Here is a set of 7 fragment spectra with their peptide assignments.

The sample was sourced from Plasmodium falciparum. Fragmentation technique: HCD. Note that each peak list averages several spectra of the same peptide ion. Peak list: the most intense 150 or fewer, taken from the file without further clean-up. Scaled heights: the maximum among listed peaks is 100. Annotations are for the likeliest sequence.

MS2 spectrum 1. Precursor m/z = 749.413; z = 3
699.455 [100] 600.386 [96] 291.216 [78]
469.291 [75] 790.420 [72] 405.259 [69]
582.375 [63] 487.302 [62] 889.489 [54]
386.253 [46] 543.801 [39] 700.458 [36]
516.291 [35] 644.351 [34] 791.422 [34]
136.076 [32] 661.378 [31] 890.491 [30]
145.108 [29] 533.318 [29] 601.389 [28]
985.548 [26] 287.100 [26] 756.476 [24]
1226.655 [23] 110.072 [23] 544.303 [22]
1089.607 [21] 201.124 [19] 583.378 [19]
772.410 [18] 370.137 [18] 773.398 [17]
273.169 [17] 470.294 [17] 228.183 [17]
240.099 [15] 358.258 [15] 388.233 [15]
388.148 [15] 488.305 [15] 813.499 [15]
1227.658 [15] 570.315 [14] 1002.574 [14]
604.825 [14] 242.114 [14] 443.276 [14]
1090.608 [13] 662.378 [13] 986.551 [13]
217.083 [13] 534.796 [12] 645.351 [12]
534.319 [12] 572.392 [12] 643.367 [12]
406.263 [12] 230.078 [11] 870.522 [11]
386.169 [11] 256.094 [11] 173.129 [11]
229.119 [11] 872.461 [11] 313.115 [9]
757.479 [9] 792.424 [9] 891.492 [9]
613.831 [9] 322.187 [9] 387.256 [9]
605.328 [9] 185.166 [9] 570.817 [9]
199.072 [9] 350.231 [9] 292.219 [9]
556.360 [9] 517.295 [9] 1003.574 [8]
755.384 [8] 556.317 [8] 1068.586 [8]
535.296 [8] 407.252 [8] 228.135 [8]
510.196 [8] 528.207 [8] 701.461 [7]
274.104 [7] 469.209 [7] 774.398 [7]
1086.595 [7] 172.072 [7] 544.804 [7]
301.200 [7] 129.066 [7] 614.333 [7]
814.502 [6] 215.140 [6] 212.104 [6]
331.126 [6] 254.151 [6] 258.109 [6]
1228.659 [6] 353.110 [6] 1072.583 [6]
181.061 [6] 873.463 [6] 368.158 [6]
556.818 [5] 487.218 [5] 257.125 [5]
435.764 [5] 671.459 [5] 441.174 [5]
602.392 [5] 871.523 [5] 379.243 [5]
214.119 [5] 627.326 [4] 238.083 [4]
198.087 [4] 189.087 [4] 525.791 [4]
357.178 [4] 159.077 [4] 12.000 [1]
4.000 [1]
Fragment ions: [(291.216, "y1"), (405.259, "y2"), (533.318, "y3"), (661.378, "y4"), (790.420, "y5"), (889.489, "y6"), (1002.574, "y7"), (1089.607, "y8"), (273.169, "b2"), (386.253, "b3"), (487.302, "b4"), (600.386, "b5"), (699.455, "b6"), (756.476, "b7"), (813.499, "b8"), (870.522, "b9"), (985.548, "b10"), (1086.595, "b11"), (388.233, "y2-NH3"), (516.291, "y3-NH3"), (643.367, "y4-H2O"), (644.351, "y4-NH3"), (772.410, "y5-H2O"), (773.398, "y5-NH3"), (872.461, "y6-NH3"), (1072.583, "y8-NH3"), (469.291, "b4-H2O"), (582.375, "b5-H2O"), (1068.586, "b11-H2O"), (1226.655, "b13-H2O"), (358.258, "a3"), (572.392, "a5"), (671.459, "a6"), (159.077, "internal-AS"), (172.072, "internal-GGG"), (173.129, "internal-SL-CO"), (189.087, "internal-DT-CO"), (199.072, "internal-DT-H2O"), (201.124, "internal-SL"), (214.119, "internal-VGG"), (215.140, "internal-IT"), (217.083, "internal-DT"), (229.119, "internal-VE"), (230.078, "internal-GGD"), (240.099, "internal-EQ-H2O"), (256.094, "internal-GDT-H2O"), (257.125, "internal-QQ"), (258.109, "internal-EQ"), (274.104, "internal-GDT"), (287.100, "internal-GGGD"), (331.126, "internal-GGDT"), (357.178, "internal-VEQ"), (368.158, "internal-EQQ-H2O"), (386.169, "internal-EQQ"), (145.108, "whole tag"), (292.219, "y1 13C"), (387.256, "b3 13C"), (406.263, "y2 13C"), (470.294, "b4-H2O 13C"), (488.305, "b4 13C"), (517.295, "y3-NH3 13C"), (534.319, "y3 13C"), (583.378, "b5-H2O 13C"), (601.389, "b5 13C"), (602.392, "b5 13C2"), (645.351, "y4-NH3 13C"), (662.378, "y4 13C"), (700.458, "b6 13C"), (701.461, "b6 13C2"), (757.479, "b7 13C"), (774.398, "y5-NH3 13C"), (791.422, "y5 13C"), (792.424, "y5 13C2"), (814.502, "b8 13C"), (871.523, "b9 13C"), (873.463, "y6-NH3 13C"), (890.491, "y6 13C"), (891.492, "y6 13C2"), (986.551, "b10 13C"), (1003.574, "y7 13C"), (1090.608, "y8 13C"), (1227.658, "b13-H2O 13C"), (1228.659, "b13-H2O 13C2")]
Likeliest peptide: [+144.1021]-GAITIVGGGDTASLVEQQNK[+144.1021] (0.99)
Calculated monoisotopic mass: 2245.2158 Da
Order not shown by the fragments: G1-A2

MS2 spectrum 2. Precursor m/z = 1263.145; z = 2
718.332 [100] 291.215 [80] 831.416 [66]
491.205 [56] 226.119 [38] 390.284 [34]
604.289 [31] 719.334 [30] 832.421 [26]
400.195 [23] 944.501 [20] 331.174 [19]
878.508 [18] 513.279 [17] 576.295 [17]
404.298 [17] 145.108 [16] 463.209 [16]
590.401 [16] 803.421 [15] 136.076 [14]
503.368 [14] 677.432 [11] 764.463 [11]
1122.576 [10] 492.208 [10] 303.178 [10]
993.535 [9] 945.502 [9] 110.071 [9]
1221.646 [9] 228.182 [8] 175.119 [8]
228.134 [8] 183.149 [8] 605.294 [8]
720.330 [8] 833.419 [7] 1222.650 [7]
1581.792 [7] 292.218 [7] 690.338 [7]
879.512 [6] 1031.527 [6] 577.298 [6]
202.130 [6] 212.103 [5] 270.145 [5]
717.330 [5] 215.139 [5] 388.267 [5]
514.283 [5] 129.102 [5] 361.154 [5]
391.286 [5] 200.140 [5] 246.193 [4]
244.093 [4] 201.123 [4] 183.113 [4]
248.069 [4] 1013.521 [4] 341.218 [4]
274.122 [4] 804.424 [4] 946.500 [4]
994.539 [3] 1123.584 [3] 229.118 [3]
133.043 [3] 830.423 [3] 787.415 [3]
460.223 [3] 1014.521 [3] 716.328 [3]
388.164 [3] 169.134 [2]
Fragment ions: [(291.215, "y1"), (390.284, "y2"), (503.368, "y3"), (590.401, "y4"), (677.432, "y5"), (764.463, "y6"), (878.508, "y7"), (993.535, "y8"), (1122.576, "y9"), (1221.646, "y10"), (1581.792, "y13"), (202.130, "b1"), (331.174, "b2"), (491.205, "b3"), (604.289, "b4"), (718.332, "b5"), (831.416, "b6"), (944.501, "b7"), (1031.527, "b8"), (1013.521, "b8-H2O"), (303.178, "a2"), (463.209, "a3"), (576.295, "a4"), (690.338, "a5"), (803.421, "a6"), (183.113, "internal-IS-H2O"), (200.140, "internal-IN-CO"), (201.123, "internal-IS"), (228.134, "internal-IN"), (229.118, "internal-VE"), (248.069, "internal-SC[+57.0215]"), (274.122, "internal-C[+57.0215]I"), (341.218, "internal-INL"), (361.154, "internal-ISC[+57.0215]"), (388.164, "internal-C[+57.0215]IN"), (460.223, "internal-SC[+57.0215]IV"), (133.043, "imm C(cam)"), (145.108, "whole tag"), (292.218, "y1 13C"), (391.286, "y2 13C"), (492.208, "b3 13C"), (577.298, "a4 13C"), (605.294, "b4 13C"), (719.334, "b5 13C"), (720.330, "b5 13C2"), (804.424, "a6 13C"), (832.421, "b6 13C"), (833.419, "b6 13C2"), (879.512, "y7 13C"), (945.502, "b7 13C"), (946.500, "b7 13C2"), (994.539, "y8 13C"), (1014.521, "b8-H2O 13C"), (1123.584, "y9 13C"), (1222.650, "y10 13C")]
Likeliest peptide: [+144.1021]-GEC[+57.0215]INLISC[+57.0215]IVEDNSSSLVK[+144.1021] (0.99)
Calculated monoisotopic mass: 2524.2757 Da
Order not shown by the fragments: C9-I10

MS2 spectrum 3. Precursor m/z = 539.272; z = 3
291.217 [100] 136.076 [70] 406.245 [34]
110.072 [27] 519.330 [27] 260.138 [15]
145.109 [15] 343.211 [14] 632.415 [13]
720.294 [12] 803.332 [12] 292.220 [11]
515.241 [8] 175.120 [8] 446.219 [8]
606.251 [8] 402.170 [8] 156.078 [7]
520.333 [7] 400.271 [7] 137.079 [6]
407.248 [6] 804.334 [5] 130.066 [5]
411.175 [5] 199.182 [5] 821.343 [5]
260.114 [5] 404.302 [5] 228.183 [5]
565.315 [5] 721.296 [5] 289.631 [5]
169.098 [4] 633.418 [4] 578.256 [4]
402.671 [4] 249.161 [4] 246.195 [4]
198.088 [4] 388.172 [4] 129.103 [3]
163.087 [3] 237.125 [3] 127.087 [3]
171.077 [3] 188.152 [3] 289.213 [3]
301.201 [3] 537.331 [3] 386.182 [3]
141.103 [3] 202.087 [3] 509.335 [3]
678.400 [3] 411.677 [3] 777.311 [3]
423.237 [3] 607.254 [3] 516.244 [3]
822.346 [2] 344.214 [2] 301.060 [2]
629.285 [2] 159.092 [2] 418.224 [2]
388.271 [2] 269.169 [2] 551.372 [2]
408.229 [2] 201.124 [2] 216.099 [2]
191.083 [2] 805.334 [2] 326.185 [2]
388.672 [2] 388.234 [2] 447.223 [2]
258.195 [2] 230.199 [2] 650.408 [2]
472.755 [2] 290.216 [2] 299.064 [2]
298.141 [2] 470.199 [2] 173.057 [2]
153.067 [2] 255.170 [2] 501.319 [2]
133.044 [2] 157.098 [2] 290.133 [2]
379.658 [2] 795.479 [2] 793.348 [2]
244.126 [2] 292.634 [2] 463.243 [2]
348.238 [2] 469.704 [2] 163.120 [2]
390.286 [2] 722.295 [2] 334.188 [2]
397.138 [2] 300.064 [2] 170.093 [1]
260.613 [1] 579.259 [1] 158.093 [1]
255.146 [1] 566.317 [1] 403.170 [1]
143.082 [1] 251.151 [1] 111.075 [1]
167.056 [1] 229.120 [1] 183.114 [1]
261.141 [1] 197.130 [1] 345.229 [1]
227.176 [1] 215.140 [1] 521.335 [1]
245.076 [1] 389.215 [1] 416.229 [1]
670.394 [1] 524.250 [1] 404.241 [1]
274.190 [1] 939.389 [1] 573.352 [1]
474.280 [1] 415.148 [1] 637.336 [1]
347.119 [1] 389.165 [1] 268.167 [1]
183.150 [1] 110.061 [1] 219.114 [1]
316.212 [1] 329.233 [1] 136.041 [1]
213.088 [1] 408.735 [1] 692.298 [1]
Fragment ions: [(291.217, "y1"), (406.245, "y2"), (519.330, "y3"), (632.415, "y4"), (795.479, "y5"), (260.138, "b1"), (446.219, "b2"), (606.251, "b3"), (720.294, "b4"), (821.343, "b5"), (274.190, "y1-NH3"), (388.234, "y2-H2O"), (389.215, "y2-NH3"), (501.319, "y3-H2O"), (803.332, "b5-H2O"), (418.224, "a2"), (578.256, "a3"), (692.298, "a4"), (793.348, "a5"), (198.088, "internal-NT-H2O"), (199.182, "internal-LL-CO"), (201.124, "internal-LD-CO"), (216.099, "internal-NT"), (227.176, "internal-LL"), (229.120, "internal-LD"), (347.119, "internal-WC[+57.0215]"), (133.044, "imm C(cam)"), (136.076, "imm Y"), (159.092, "imm W"), (145.109, "whole tag"), (137.079, "imm Y 13C"), (261.141, "b1 13C"), (292.220, "y1 13C"), (407.248, "y2 13C"), (447.223, "b2 13C"), (520.333, "y3 13C"), (521.335, "y3 13C2"), (579.259, "a3 13C"), (607.254, "b3 13C"), (633.418, "y4 13C"), (721.296, "b4 13C"), (722.295, "b4 13C2"), (804.334, "b5-H2O 13C"), (805.334, "b5-H2O 13C2"), (822.346, "b5 13C")]
Likeliest peptide: [+144.1021]-DWC[+57.0215]NTYLLDK[+144.1021] (0.99)
Calculated monoisotopic mass: 1614.7956 Da
Order not shown by the fragments: none

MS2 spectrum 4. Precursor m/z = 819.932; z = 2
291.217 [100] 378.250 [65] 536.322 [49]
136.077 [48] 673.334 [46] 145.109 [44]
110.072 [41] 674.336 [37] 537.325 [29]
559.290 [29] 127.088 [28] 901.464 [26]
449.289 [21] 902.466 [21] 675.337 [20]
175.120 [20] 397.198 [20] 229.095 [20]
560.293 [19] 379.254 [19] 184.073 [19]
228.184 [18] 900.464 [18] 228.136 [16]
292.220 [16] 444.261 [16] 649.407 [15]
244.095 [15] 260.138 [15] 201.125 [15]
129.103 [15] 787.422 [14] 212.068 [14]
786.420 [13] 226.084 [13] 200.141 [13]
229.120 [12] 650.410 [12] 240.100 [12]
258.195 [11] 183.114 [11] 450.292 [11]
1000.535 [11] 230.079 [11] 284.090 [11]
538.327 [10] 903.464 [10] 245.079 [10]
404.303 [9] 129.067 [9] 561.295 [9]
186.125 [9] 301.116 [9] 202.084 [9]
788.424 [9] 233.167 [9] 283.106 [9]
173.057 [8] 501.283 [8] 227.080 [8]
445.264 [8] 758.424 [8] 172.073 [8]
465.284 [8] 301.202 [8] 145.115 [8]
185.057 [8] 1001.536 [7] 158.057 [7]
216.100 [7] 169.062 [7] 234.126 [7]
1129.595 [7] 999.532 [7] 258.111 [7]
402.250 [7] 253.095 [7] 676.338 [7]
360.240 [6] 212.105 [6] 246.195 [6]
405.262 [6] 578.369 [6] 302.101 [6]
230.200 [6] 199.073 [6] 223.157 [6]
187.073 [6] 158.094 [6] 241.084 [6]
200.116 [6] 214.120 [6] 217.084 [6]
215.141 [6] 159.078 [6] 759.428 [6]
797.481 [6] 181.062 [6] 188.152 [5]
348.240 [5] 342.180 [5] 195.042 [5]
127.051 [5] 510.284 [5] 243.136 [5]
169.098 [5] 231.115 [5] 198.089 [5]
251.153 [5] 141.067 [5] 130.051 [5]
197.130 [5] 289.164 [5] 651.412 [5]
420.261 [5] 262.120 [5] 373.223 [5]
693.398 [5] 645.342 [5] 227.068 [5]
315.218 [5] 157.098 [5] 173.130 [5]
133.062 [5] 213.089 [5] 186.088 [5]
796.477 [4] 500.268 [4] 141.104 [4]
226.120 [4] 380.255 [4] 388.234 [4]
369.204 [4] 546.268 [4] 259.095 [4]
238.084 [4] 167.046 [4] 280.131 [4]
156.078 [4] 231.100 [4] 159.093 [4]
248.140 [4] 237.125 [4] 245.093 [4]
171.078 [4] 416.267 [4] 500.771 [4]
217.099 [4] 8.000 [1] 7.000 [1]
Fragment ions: [(175.120, "y1"), (402.250, "y3"), (645.342, "y5"), (758.424, "y6"), (1129.595, "y9"), (260.138, "b1"), (397.198, "b2"), (510.284, "b3"), (158.094, "y1-NH3"), (369.204, "a2"), (110.072, "imm H"), (145.109, "whole tag"), (759.428, "y6 13C")]
Likeliest peptide: [+144.1021]-DHIIEELENNLR (0.90)
Calculated monoisotopic mass: 1637.8495 Da
Order not shown by the fragments: I4-E6, E8-N9, N10-L11

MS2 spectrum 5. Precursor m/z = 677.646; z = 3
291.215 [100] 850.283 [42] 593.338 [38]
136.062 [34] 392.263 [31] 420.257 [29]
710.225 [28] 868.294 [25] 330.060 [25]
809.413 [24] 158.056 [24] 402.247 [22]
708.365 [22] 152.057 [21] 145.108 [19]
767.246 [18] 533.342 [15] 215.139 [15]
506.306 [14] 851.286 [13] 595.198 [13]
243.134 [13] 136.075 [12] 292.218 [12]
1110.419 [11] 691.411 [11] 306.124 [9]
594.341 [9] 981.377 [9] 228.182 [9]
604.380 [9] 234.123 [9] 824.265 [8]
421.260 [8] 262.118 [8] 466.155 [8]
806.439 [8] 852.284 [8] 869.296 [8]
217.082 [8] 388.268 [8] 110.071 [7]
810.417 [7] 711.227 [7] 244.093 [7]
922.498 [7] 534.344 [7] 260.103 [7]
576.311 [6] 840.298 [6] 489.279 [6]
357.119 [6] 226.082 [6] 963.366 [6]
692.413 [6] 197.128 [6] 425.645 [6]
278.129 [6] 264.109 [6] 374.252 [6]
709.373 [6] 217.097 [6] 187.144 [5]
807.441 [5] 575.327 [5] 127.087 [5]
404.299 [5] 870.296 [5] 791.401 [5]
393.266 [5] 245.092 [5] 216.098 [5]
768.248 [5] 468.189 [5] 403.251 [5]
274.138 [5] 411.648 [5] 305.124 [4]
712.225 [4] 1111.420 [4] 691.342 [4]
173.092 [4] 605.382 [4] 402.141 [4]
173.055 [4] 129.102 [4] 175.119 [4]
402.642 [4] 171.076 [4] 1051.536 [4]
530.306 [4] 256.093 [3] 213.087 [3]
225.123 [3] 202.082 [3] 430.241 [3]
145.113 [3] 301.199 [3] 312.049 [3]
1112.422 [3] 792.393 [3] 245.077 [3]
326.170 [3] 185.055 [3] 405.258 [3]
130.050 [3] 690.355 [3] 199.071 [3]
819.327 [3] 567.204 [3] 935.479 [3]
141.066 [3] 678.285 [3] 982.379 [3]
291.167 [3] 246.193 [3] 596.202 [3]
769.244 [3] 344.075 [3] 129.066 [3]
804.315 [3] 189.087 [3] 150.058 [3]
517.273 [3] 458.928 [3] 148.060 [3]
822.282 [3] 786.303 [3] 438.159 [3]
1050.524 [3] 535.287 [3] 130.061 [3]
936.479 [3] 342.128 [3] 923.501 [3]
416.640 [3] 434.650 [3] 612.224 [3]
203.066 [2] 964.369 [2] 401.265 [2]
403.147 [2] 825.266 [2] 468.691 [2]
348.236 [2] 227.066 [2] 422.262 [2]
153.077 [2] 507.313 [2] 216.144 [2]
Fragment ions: [(291.215, "y1"), (392.263, "y2"), (506.306, "y3"), (593.338, "y4"), (708.365, "y5"), (809.413, "y6"), (922.498, "y7"), (1051.536, "y8"), (374.252, "y2-H2O"), (489.279, "y3-NH3"), (575.327, "y4-H2O"), (576.311, "y4-NH3"), (690.355, "y5-H2O"), (691.342, "y5-NH3"), (791.401, "y6-H2O"), (792.393, "y6-NH3"), (517.273, "y8-H2O++"), (403.147, "internal-EDGT"), (145.108, "whole tag"), (292.218, "y1 13C"), (393.266, "y2 13C"), (507.313, "y3 13C"), (594.341, "y4 13C"), (709.373, "y5 13C"), (810.417, "y6 13C"), (923.501, "y7 13C")]
Likeliest peptide: [+144.1021]-C[+57.0215]C[+57.0215]EDGTLELTDSNTK[+144.1021] (0.99)
Calculated monoisotopic mass: 2029.9176 Da
Order not shown by the fragments: C1-L7

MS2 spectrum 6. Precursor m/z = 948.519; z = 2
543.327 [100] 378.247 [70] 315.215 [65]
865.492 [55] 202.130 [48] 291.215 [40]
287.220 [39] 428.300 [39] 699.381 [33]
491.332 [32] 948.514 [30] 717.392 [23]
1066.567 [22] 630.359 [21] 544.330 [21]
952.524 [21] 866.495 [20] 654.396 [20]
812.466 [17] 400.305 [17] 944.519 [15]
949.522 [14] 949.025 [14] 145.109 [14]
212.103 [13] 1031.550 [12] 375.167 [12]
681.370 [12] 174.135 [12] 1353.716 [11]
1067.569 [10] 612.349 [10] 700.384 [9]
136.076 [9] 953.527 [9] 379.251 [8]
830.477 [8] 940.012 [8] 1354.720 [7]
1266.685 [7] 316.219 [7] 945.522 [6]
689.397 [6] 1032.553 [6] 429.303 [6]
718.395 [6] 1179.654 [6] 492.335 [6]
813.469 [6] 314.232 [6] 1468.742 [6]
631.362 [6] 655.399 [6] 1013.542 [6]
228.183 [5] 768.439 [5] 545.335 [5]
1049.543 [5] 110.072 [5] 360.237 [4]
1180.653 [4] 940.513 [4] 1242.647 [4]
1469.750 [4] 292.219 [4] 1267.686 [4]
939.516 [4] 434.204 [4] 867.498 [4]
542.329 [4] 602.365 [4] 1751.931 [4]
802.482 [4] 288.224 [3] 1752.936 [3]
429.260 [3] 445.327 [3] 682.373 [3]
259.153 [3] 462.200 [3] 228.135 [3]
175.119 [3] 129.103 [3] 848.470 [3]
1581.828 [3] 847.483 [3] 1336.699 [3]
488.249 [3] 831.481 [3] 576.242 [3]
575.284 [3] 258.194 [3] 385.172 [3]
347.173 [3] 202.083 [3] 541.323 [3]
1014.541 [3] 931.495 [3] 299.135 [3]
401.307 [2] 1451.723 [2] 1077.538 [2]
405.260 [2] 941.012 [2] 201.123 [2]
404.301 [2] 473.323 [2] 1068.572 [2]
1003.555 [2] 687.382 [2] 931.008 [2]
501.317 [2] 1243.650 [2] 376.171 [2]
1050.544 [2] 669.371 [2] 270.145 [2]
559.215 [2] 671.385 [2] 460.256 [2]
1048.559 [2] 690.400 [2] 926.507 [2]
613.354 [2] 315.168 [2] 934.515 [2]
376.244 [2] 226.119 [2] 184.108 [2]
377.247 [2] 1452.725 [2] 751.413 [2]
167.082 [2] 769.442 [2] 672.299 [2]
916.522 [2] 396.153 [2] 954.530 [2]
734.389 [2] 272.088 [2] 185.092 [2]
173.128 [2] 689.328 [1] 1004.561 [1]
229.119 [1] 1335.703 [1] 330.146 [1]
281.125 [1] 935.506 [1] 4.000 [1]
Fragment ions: [(291.215, "y1"), (378.247, "y2"), (491.332, "y3"), (654.396, "y4"), (768.439, "y5"), (865.492, "y6"), (952.524, "y7"), (1066.567, "y8"), (1179.654, "y9"), (1266.685, "y10"), (1353.716, "y11"), (1468.742, "y12"), (1581.828, "y13"), (202.130, "b1"), (315.215, "b2"), (428.300, "b3"), (543.327, "b4"), (630.359, "b5"), (717.392, "b6"), (830.477, "b7"), (944.519, "b8"), (1031.550, "b9"), (1242.647, "b11"), (360.237, "y2-H2O"), (473.323, "y3-H2O"), (751.413, "y5-NH3"), (847.483, "y6-H2O"), (848.470, "y6-NH3"), (934.515, "y7-H2O"), (935.506, "y7-NH3"), (1048.559, "y8-H2O"), (1049.543, "y8-NH3"), (1335.703, "y11-H2O"), (1336.699, "y11-NH3"), (1451.723, "y12-NH3"), (612.349, "b5-H2O"), (699.381, "b6-H2O"), (812.466, "b7-H2O"), (926.507, "b8-H2O"), (1013.542, "b9-H2O"), (174.135, "a1"), (287.220, "a2"), (400.305, "a3"), (602.365, "a5"), (689.397, "a6"), (802.482, "a7"), (916.522, "a8"), (1003.555, "a9"), (939.516, "p-H2O++"), (940.012, "p-NH3++"), (948.514, "p++"), (167.082, "internal-SP-H2O"), (173.128, "internal-SI-CO"), (184.108, "internal-PN-CO"), (185.092, "internal-SP"), (201.123, "internal-SI"), (202.083, "internal-NS"), (212.103, "internal-PN"), (228.135, "internal-IN"), (229.119, "internal-LD"), (281.125, "internal-NSP-H2O"), (299.135, "internal-NSP"), (315.168, "internal-SIN"), (375.167, "internal-PNY"), (462.200, "internal-SPNY"), (488.249, "internal-PNYL"), (575.284, "internal-PNYLS"), (136.076, "imm Y"), (145.109, "whole tag"), (288.224, "a2 13C"), (292.219, "y1 13C"), (316.219, "b2 13C"), (376.171, "internal-PNY 13C"), (379.251, "y2 13C"), (401.307, "a3 13C"), (429.303, "b3 13C"), (492.335, "y3 13C"), (544.330, "b4 13C"), (545.335, "b4 13C2"), (613.354, "b5-H2O 13C"), (631.362, "b5 13C"), (655.399, "y4 13C"), (690.400, "a6 13C"), (700.384, "b6-H2O 13C"), (718.395, "b6 13C"), (769.442, "y5 13C"), (813.469, "b7-H2O 13C"), (831.481, "b7 13C"), (866.495, "y6 13C"), (867.498, "y6 13C2"), (940.513, "p-NH3++ 13C"), (941.012, "p-NH3++ 13C2"), (945.522, "b8 13C"), (949.025, "p++ 13C"), (949.522, "p++ 13C2"), (953.527, "y7 13C"), (954.530, "y7 13C2"), (1004.561, "a9 13C"), (1014.541, "b9-H2O 13C"), (1032.553, "b9 13C"), (1050.544, "y8-NH3 13C"), (1067.569, "y8 13C"), (1068.572, "y8 13C2"), (1180.653, "y9 13C"), (1243.650, "b11 13C"), (1267.686, "y10 13C"), (1354.720, "y11 13C"), (1452.725, "y12-NH3 13C"), (1469.750, "y12 13C")]
Likeliest peptide: [+144.1021]-GILDSSINSPNYLSK[+144.1021] (0.99)
Calculated monoisotopic mass: 1895.0244 Da
Order not shown by the fragments: none

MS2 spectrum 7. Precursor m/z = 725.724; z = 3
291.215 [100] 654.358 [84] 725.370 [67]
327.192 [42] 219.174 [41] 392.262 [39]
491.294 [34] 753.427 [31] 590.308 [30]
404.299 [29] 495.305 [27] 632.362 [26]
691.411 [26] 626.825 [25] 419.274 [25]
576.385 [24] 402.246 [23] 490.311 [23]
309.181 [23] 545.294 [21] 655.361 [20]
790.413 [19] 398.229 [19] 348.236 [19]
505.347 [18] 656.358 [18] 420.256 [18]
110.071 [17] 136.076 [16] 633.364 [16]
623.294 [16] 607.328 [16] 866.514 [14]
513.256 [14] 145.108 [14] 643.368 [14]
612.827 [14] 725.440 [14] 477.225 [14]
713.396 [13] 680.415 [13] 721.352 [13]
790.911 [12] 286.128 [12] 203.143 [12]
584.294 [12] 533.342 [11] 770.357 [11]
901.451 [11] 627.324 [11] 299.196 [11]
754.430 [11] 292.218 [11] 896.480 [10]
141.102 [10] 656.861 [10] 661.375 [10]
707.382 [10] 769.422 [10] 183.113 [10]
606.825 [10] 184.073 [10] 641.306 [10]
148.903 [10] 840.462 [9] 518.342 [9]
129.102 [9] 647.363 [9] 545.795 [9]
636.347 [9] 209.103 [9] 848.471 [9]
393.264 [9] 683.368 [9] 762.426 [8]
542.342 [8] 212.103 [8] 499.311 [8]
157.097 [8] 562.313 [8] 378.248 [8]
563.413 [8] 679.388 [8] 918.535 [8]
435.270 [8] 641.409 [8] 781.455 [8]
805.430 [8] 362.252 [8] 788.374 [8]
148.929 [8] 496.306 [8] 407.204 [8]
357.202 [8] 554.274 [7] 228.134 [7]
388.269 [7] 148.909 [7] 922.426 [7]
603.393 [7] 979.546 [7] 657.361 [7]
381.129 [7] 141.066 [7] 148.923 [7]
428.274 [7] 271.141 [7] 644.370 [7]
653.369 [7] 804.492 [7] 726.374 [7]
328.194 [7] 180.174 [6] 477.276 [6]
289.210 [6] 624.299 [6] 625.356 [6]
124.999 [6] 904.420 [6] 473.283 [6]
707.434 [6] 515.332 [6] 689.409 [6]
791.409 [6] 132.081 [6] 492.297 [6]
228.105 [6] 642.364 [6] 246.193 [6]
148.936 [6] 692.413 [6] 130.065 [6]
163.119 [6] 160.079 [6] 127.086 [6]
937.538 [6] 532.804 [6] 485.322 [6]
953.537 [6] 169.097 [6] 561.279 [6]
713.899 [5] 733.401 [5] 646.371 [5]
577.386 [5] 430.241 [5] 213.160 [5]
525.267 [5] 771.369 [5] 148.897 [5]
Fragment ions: [(291.215, "y1"), (392.262, "y2"), (505.347, "y3"), (576.385, "y4"), (691.411, "y5"), (804.492, "y6"), (918.535, "y7"), (407.204, "b2"), (554.274, "b3"), (641.306, "b4"), (788.374, "b5"), (901.451, "b6"), (623.294, "b4-H2O"), (770.357, "b5-H2O"), (145.108, "whole tag"), (292.218, "y1 13C"), (393.264, "y2 13C"), (577.386, "y4 13C"), (624.299, "b4-H2O 13C"), (692.413, "y5 13C"), (771.369, "b5-H2O 13C")]
Likeliest peptide: [+144.1021]-FDFSFIENINIDAITK[+144.1021] (0.99)
Calculated monoisotopic mass: 2174.1503 Da
Order not shown by the fragments: F1-D2, E7-I9